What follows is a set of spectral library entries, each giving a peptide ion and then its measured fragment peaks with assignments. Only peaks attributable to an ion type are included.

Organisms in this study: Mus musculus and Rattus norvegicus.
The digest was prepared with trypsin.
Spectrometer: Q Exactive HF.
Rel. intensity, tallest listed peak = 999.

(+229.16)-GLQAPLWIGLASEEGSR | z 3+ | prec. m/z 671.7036
143.117	106	internal IG-CO
158.092	95	y1-NH3+
159.091	999	imm(W)
171.112	83	internal IG
175.118	131	y1+
230.169	221	whole tag
287.190	181	b1+
319.170	159	y3+
372.278	150	a2+
400.274	289	b2+
448.212	94	y4+
500.336	149	a3+
528.331	631	b3+
571.374	152	a4+
599.368	752	b4+
664.286	278	y6+
696.421	94	b5+
735.323	270	y7+
781.508	148	a6+
809.503	853	b6+
848.406	141	y8+
905.427	730	y9+
967.586	66	a7+
995.581	201	b7+
1018.513	187	y10+
Conf.: very strong

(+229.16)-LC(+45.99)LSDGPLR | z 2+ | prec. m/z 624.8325
155.081	90	internal GP
158.092	73	y1-NH3+
175.118	228	y1+
201.122	52	internal LS
230.169	999	whole tag
315.257	181	a1+
343.252	261	b1+
368.227	60	y3-NH3+
425.248	55	y4-NH3+
442.275	574	y4+
492.246	78	b2+
605.335	54	b3+
692.365	46	b4+
807.390	399	b5+
864.412	83	b6+
906.415	61	y8+
Conf.: very strong

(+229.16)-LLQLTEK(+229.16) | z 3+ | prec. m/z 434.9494
230.169	999	whole tag
244.156	47	y2-H2O++
315.257	380	a1+
343.252	993	b1+
376.273	677	y1+
428.341	126	a2+
428.946	35	p-H2O+++
456.335	818	b2+
487.304	116	y2-H2O+
505.315	656	y2+
556.398	113	a3+
567.366	32	b3-NH3+
584.393	872	b3+
588.351	30	y3-H2O+
606.362	514	y3+
669.484	39	a4+
697.477	155	b4+
701.433	53	y4-H2O+
719.441	82	y4+
780.513	32	b5-H2O+
Conf.: very strong

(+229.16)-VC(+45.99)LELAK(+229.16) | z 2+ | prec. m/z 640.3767
230.169	999	whole tag
235.091	95	internal C(+45.99)L-CO
263.086	63	internal C(+45.99)L
301.242	245	a1+
329.237	305	b1+
376.273	215	y1+
447.309	151	y2+
450.238	29	a2+
478.232	215	b2+
560.395	101	y3+
563.320	29	a3+
591.315	79	b3+
631.370	52	p-H2O++
689.437	80	y4+
692.365	25	a4+
720.357	236	b4+
802.518	64	y5+
833.441	105	b5+
904.480	56	b6+
951.517	210	y6+
Conf.: very strong

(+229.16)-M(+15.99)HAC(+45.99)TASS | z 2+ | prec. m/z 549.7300
110.071	499	imm(H)
175.070	146	y2-H2O+
193.081	228	y2+
230.169	717	whole tag
367.651	419	b4++
377.203	414	b1+
409.169	999	b5-H2O++
418.174	381	b5++
444.688	225	b6-H2O++
450.263	878	b2-CH4SO+
486.266	155	a2+
488.203	156	b7-H2O++
514.261	593	b2+
521.301	304	b3-CH4SO+
585.298	315	b3+
Conf.: very strong